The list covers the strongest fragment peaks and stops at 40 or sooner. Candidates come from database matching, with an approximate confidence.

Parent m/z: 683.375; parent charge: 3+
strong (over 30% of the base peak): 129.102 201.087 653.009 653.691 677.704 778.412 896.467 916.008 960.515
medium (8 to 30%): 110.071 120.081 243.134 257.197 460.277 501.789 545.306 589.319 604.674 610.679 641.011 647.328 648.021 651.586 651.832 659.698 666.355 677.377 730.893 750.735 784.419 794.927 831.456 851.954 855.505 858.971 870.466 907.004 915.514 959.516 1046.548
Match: KKGQKVGEFSGANKEKLEA (confidence 99%)
Formula: C89H150N26O29
Theoretical neutral mass: 2047.1062 Da
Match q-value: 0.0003
Order taken from the database: G3-E8, G11-A12, E18-A19
Marked peaks: 129.102 -> b2++ | 201.087 -> y2-H2O+ | 896.467 -> y17++ | 916.008 -> b17++ 13C | 677.704 -> parent-NH3+++ | 960.515 -> y18++ | 915.514 -> b17++ | 959.516 -> y9+ | 1046.548 -> y10+ | 858.971 -> b16++ | 243.134 -> internal LE | 666.355 -> b13++ | 794.927 -> b15++ | 907.004 -> b17-NH3++ | 677.377 -> parent-H2O+++ | 257.197 -> b2+ | 120.081 -> imm. F | 501.789 -> b9++ | 545.306 -> b10++ | 831.456 -> y7+ | 855.505 -> b8+ | 460.277 -> y4+ | 589.319 -> y5+

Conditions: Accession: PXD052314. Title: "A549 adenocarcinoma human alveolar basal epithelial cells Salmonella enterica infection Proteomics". Species listed for the study: Escherichia coli and Homo sapiens. The sample: strain: A549; material: cells. Peptides analyzed as is, no protease digest. Acquisition: HCD on Orbitrap Exploris 480.